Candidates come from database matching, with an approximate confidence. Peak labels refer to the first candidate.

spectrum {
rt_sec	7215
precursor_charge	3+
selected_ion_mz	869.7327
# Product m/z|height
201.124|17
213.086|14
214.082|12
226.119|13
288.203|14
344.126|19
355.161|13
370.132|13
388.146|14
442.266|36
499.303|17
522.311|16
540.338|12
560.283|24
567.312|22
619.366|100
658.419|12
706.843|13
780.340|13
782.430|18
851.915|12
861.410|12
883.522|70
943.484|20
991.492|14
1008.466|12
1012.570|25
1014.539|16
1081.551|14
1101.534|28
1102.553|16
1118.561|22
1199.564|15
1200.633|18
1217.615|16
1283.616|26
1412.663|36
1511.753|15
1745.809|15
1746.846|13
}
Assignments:
m/z 288.203: y2
m/z 522.311: y4
m/z 619.366: y5
m/z 782.430: y6
m/z 1081.551: y9
m/z 1283.616: y11
m/z 1745.809: y15
m/z 1101.534: y19²⁺
m/z 214.082: b3-H2O
m/z 388.146: b5-H2O
m/z 344.126: int. PDM
Rank 1: GSSSSPDMISFDLSDGNQYPPHLR (90%)
Elemental formula: C111H167N31O40S; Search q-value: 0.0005; Order not fixed by the main ion series: G1-S5, P6-I9, S10-L13, S14-D15, G16-Q18, P21-H22, L23-R24

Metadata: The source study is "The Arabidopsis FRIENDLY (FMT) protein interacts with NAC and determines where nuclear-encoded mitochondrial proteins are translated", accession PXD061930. The sample is from Arabidopsis thaliana. Conditions of this sample: material: seedlings; time: 8 days growth, 6 h biotin labelling; medium: liquid medium; extract: streptavidin-purified biotinylated proteins, on-bead trypsin digest. The proteins had been digested by trypsin. Data acquired on Q Exactive Plus.